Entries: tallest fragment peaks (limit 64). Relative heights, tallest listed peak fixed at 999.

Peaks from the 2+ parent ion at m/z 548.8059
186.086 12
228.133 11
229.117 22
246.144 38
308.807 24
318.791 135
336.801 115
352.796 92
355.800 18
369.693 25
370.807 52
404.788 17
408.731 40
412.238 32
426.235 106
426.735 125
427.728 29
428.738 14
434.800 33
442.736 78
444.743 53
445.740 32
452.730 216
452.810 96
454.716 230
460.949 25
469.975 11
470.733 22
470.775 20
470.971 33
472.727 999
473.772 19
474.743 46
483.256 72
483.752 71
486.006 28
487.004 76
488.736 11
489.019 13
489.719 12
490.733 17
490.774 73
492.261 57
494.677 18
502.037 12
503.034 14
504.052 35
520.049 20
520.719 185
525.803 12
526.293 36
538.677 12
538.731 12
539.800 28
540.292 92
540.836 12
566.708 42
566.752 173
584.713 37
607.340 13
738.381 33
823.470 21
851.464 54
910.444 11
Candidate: HRNKAMINL, good, 90%
Modified residues: none
Precursor mass error: +0.1 ppm
Backbone bonds with an ion: 4 of 8
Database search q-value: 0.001
Protein match: CDGSH iron-sulfur domain-containing protein 1 (CISD1, Q9NZ45)
Precursor neutral mass: 1095.597 Da
Order not shown by the fragments: H1-A5
Peak assignments:
186.086 12 ?
228.133 11 y2-H2O+
229.117 22 y2-NH3+
246.144 38 y2+
308.807 24 ?
318.791 135 ?
336.801 115 ?
352.796 92 ?
355.800 18 ?
369.693 25 b6++
370.807 52 ?
404.788 17 ?
408.731 40 ?
412.238 32 ?
426.235 106 b7++
426.735 125 ?
427.728 29 ?
428.738 14 ?
434.800 33 ?
442.736 78 ?
444.743 53 ?
445.740 32 ?
452.730 216 ?
452.810 96 ?
454.716 230 ?
460.949 25 ?
469.975 11 ?
470.733 22 ?
470.775 20 ?
470.971 33 ?
472.727 999 ?
473.772 19 ?
474.743 46 b8-NH3++
483.256 72 b8++
483.752 71 ?
486.006 28 ?
487.004 76 ?
488.736 11 ?
489.019 13 ?
489.719 12 ?
490.733 17 ?
490.774 73 ?
492.261 57 ?
494.677 18 ?
502.037 12 ?
503.034 14 ?
504.052 35 ?
520.049 20 ?
520.719 185 ?
525.803 12 ?
526.293 36 ?
538.677 12 ?
538.731 12 ?
539.800 28 prec-H2O++
540.292 92 prec-NH3++
540.836 12 ?
566.708 42 ?
566.752 173 ?
584.713 37 ?
607.340 13 b5+
738.381 33 b6+
823.470 21 a7+
851.464 54 b7+
910.444 11 ?

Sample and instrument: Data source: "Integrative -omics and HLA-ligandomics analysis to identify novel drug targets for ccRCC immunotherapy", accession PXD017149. Organism(s): Homo sapiens. The sample: material: tumor tissue; clinical group: clear cell renal cell carcinoma; extract: HLA class I peptides (W6/32 immunoprecipitation). Peptides analyzed as is, no protease digest. Precursors were fragmented using HCD; instrument: LTQ Orbitrap.